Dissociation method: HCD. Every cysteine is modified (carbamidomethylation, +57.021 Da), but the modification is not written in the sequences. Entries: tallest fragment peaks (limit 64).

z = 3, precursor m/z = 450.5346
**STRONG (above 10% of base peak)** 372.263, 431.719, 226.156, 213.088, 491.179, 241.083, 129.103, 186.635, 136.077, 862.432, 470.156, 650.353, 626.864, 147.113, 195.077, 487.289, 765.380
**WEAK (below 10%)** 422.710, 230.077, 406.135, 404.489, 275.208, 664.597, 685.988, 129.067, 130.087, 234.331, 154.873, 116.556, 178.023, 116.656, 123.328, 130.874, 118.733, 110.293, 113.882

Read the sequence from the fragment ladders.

Precursor m/z 450.5346, charge 3+, neutral mass 1348.582 Da.

The y series is read from the C-terminus and starts from water plus a proton (19.018):
y1 147.113: +128.095 = K
y2 275.208: +128.095 = K
y3 372.263: +97.055 = P
y4 487.289: +115.026 = D
y5 650.353: +163.064 = Y
y6 765.380: +115.027 = D
y7 862.432: +97.052 = P
Last y ion to whole peptide (MH+): 487.16 = an unassigned stretch

So far the sequence reads <487.16>PDYDPKK, with masses in place of the unread parts.

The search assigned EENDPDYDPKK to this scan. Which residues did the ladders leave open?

EEND accounts for the 487.16 gap (calc. 487.155).
Peptide mass: 1348.578 Da (calculated).

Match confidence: 99%
Annotation: y1-18 at 129.10, y1-17 at 130.09, Y immonium at 136.08, y1 at 147.11, y3^2+ at 186.64, int. DP at 213.09, int. PK at 226.16, int. ND at 230.08, b2-18 at 241.08, y2 at 275.21, y3 at 372.26, y7-18^2+ at 422.71, y7^2+ at 431.72, b4-18 at 470.16, y4 at 487.29, int. DPDY at 491.18, y5 at 650.35, y6 at 765.38, y7 at 862.43